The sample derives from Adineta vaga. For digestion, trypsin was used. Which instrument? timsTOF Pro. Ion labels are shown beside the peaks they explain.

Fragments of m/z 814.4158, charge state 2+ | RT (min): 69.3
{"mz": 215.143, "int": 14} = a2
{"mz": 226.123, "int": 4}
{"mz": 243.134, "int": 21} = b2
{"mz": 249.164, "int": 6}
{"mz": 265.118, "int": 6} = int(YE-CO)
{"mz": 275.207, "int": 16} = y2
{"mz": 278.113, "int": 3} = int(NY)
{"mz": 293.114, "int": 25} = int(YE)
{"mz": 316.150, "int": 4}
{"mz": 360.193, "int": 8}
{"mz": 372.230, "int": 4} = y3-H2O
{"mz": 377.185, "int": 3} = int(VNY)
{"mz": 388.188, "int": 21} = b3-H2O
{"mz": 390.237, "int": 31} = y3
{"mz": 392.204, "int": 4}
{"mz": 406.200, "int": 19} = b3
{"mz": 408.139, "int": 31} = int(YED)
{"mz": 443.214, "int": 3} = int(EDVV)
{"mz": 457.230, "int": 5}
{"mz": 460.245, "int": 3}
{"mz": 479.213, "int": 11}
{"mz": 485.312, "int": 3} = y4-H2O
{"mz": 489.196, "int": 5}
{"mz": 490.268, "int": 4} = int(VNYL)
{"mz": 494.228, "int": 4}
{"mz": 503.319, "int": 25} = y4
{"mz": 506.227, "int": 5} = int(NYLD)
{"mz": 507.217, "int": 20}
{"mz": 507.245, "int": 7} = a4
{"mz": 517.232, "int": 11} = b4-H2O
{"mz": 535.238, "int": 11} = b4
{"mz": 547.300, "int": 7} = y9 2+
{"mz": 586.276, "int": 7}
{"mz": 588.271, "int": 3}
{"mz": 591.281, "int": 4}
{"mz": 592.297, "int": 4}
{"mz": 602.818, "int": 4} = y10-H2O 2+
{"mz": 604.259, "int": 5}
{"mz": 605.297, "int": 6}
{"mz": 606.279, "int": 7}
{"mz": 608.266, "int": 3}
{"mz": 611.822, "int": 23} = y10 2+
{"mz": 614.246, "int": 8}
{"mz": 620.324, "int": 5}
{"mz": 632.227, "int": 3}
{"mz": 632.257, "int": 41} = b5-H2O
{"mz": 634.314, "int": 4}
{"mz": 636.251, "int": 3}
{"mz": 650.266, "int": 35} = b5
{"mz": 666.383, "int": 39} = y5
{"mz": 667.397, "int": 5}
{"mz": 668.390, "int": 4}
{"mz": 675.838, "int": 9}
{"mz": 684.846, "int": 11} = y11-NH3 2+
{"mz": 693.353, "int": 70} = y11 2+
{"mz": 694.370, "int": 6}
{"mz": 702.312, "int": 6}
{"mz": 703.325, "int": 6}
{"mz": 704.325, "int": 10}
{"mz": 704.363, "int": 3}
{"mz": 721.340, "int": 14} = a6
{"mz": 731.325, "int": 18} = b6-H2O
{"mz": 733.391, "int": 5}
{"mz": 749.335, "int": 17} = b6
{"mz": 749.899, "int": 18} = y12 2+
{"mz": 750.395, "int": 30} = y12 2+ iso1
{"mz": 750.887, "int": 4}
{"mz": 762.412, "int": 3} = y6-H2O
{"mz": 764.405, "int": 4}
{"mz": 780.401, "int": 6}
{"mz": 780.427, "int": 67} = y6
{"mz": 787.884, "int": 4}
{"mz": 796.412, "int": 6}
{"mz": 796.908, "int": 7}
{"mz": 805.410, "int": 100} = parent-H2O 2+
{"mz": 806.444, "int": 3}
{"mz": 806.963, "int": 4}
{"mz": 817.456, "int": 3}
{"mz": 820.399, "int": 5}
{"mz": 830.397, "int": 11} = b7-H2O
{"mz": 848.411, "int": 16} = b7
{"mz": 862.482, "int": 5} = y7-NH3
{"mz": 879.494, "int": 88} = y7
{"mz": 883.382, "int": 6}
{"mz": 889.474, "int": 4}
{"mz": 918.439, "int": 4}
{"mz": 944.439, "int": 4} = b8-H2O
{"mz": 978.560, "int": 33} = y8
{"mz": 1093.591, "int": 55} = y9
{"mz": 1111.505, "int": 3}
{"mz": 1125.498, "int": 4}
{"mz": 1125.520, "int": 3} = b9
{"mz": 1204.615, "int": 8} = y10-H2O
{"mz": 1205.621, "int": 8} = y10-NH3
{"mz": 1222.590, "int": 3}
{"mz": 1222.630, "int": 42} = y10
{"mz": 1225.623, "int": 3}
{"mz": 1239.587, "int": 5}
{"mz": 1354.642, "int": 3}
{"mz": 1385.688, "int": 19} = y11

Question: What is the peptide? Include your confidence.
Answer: ELYEDVVNYLDKK 99%

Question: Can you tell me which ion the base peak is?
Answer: m/z 805.410 represents parent-H2O 2+, namely the whole peptide after loss of water.

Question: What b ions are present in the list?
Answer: b2, b3, b4, b5, b6, b7 and b9.

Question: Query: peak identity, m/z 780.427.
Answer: Assignment for m/z 780.427: y6, i.e. the last 6 residues (NYLDKK), charge 1+.